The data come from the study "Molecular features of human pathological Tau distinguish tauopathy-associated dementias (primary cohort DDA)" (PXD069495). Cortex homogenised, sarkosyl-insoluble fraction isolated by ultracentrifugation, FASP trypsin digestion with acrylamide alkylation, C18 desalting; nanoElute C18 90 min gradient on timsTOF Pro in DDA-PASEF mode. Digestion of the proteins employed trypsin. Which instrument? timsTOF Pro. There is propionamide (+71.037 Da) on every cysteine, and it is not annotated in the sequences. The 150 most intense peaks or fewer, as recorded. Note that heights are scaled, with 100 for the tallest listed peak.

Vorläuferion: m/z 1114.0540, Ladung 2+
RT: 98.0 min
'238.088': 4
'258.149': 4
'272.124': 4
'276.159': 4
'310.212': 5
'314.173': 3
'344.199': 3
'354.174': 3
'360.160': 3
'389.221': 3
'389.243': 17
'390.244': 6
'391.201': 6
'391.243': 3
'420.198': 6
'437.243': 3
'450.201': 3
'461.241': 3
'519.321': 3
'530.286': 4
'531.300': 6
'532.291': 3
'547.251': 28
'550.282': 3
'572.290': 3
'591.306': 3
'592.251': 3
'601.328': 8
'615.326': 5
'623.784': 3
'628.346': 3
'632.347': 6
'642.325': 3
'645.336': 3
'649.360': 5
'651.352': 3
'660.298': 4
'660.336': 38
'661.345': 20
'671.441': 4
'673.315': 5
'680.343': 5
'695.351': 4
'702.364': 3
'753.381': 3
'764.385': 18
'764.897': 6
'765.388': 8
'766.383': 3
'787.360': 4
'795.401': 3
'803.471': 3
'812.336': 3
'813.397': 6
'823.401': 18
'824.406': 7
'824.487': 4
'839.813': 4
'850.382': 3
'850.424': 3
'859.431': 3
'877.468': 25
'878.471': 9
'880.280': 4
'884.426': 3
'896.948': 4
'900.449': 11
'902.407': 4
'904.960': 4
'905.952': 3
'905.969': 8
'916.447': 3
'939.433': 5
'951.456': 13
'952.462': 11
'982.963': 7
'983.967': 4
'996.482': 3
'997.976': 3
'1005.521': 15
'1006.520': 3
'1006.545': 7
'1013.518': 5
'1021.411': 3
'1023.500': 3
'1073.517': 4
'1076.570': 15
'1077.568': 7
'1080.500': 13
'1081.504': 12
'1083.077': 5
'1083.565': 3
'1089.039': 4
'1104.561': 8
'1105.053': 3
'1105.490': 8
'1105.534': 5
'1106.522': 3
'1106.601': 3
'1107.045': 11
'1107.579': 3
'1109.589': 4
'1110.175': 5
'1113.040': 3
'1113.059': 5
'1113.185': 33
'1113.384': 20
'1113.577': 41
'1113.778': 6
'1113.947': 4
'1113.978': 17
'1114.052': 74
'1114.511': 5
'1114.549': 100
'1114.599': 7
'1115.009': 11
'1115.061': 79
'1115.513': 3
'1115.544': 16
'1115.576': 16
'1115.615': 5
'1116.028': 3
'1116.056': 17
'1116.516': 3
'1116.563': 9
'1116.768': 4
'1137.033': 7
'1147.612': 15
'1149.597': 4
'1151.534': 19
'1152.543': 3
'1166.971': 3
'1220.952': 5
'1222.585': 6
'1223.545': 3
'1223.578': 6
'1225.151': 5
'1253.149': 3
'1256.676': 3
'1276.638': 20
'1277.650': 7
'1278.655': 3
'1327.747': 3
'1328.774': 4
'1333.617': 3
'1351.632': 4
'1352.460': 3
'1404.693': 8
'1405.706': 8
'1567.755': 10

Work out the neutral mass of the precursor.
The calculation (m/z − 1.00728) × 2 returns 2226.093 Da.

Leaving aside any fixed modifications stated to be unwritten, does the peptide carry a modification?
Yes. Modification entry: oxidation on M15.

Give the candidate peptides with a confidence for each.
* AEAFQLYQEAAQLDM[Oxidation]LLEK - very strong

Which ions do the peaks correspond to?
1114.549 precursor++ M+1, 1114.052 precursor++, 660.336 b6, 547.251 b5, 877.468 y7, 661.345 b6 M+1, 1276.638 y11, 1151.534 b10, 823.401 b7, 764.385 y6, 389.243 y3, 1076.570 y9, 1005.521 y8, 1147.612 y10, 1080.500 b9, 951.456 b8, 1081.504 b9 M+1, 952.462 b8 M+1, 1567.755 y13, 878.471 y7 M+1, 765.388 y6 M+1, 1404.693 y12, 1405.706 y12 M+1, 1277.650 y11 M+1, 1077.568 y9 M+1, 824.406 b7 M+1, 1223.578 b11 M+1, 390.244 y3 M+1, 1222.585 b11, 1105.534 precursor-NH3++, 649.360 y5, 276.159 y2, 904.960 y15++, 272.124 b3, 258.149 y2-H2O, 1152.543 b10 M+1, 1278.655 y11 M+2, 1333.617 b12-NH3, 642.325 b6-H2O, 1006.520 y8 M+1, 795.401 a7, 389.221 FQL internal

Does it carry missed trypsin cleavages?
No missed sites.

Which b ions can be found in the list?
b3, b5, b6, b7, b8, b9, b10 and b11.